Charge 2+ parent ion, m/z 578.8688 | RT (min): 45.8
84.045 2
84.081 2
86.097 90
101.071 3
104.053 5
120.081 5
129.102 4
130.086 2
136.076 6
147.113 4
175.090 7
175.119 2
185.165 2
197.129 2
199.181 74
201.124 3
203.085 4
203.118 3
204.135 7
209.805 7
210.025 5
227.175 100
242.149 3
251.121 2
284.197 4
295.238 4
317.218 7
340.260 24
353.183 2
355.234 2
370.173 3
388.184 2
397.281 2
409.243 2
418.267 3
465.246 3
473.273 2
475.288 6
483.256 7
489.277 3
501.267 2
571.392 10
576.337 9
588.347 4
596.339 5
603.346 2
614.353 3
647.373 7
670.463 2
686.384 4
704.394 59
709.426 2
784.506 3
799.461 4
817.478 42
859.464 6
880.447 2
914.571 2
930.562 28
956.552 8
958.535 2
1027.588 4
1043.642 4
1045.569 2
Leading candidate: ILIIGATGTIGK - 0.99
Molecular formula: C53H97N13O15
Error: +0.3 ppm
Share of listed intensity explained: 78%
Bond coverage: 11 of 11
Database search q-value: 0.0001
Order taken from the database: none
Ion assignments: 147.113 y1 +K, 204.135 y2 +G, 317.218 y3 +I, 418.267 y4 +T, 475.288 y5 +G, 576.337 y6 +T, 647.373 y7 +A, 704.394 y8 +G, 817.478 y9 +I, 409.243 y9++, 930.562 y10 +I, 1043.642 y11 +L, 227.175 b2 +IL, 340.260 b3 +I, 129.102 y1-H2O, 130.086 y1-NH3, 686.384 y8-H2O, 799.461 y9-H2O, 199.181 a2, 242.149 internal IGA, 284.197 internal IIG, 355.234 internal IIGA, 397.281 internal LIIG, 84.081 imm(K-NH3), 86.097 imm(L/I)

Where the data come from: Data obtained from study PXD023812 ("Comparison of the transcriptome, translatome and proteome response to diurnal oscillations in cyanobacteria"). Taxonomy: Synechocystis sp. PCC 6803 substr. GT-I. Conditions of this sample: strain: PCC 6803 substrain GT-I; material: cells; medium: BG-11; setting: turbidostat photobioreactor, artificial day-night light regime, 7% CO2. Cleavage enzyme: trypsin. Recorded with HCD fragmentation (instrument: Q Exactive HF).